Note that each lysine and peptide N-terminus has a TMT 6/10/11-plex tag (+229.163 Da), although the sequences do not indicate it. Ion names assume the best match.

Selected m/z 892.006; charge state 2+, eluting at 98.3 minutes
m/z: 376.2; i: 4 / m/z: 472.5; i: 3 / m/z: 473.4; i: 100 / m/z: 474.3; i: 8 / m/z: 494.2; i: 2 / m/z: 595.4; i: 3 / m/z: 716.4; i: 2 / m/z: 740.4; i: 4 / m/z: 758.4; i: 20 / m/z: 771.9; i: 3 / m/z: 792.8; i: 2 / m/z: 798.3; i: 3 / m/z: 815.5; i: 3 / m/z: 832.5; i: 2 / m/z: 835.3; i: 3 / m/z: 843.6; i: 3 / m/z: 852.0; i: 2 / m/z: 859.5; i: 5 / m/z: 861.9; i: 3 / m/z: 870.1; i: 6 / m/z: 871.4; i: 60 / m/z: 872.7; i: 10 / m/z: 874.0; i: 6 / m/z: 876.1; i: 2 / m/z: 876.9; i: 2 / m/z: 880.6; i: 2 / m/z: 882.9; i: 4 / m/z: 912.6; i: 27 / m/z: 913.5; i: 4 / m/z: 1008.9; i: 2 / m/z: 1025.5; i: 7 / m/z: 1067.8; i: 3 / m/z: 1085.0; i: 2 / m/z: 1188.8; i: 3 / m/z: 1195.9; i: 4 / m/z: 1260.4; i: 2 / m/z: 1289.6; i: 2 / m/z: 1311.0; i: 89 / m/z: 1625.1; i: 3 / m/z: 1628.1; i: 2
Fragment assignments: 376.2: y1, 473.4: y2, 815.5: y5, 912.6: y6, 1025.5: y7, 1188.8: y8, 1289.6: y9, 494.2: b2, 595.4: b3, 758.4: b4, 871.4: b5, 1311.0: b9, 740.4: b4-H2O, 843.6: a5, 882.9: prec-H2O 2+, 474.3: y2 isotope, 913.5: y6 isotope
Best hit: YTTYIPINDPK
Assignment confidence: near certain
Not ruled out: nothing close
PTMs: only the fixed ones | Intensity explained: 82% | Bond coverage: 7 of 10 | Order not fixed by the main ion series: Y1-T2, I7-D9

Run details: Enzyme: trypsin. Spectra were recorded on Orbitrap Fusion Lumos using CID fragmentation. Fragment m/z values are accurate only to about 0.5.